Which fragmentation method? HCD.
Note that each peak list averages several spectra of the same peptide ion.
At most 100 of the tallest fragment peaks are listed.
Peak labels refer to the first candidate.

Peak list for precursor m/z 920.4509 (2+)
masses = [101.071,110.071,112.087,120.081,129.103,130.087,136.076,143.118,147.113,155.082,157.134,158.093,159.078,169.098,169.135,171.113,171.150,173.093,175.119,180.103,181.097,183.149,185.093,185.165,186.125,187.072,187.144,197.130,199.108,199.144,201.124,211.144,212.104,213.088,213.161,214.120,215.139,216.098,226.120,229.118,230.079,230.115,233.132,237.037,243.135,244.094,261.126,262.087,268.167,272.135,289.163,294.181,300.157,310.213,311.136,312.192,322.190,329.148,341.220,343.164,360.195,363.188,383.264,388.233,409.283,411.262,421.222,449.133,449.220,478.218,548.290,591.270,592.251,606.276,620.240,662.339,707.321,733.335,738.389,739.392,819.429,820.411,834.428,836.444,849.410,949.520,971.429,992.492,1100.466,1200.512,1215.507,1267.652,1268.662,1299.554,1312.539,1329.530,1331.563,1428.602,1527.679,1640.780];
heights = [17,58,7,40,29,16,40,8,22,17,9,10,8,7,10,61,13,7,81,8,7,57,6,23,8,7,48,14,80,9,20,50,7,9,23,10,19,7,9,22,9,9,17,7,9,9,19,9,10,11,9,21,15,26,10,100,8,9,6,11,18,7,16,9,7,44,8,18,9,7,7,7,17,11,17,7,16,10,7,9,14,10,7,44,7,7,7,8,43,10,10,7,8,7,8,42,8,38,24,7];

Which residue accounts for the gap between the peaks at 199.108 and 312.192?
The two peaks differ by 113.084; this matches leucine or isoleucine (L/I), residue mass 113.084.

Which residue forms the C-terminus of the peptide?
Arginine, i.e. R.

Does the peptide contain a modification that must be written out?
Yes, the peptide carries a hexose on C8.

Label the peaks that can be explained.
175.119 y1 +R, 289.163 y2 +N, 388.233 y3 +V, 836.444 y7, 199.108 b2 +TP, 312.192 b3 +I, 411.262 b4 +V, 158.093 y1-NH3, 272.135 y2-NH3, 181.097 b2-H2O, 294.181 b3-H2O, 171.113 a2, 383.264 a4, 310.213 int. PIV, 329.148 int. VND, 409.283 int. PIVV, 449.220 int. PGFF, 548.290 int. PGFFV, 662.339 int. PGFFVN, 112.087 imm R-NH3, 120.081 imm F

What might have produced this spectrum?
1) TPIVVNDC(hex)PGFFVNR (0.99)

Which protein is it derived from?
Fatty acid oxidation complex subunit alpha (fadB, P21177), residues 487 to 501.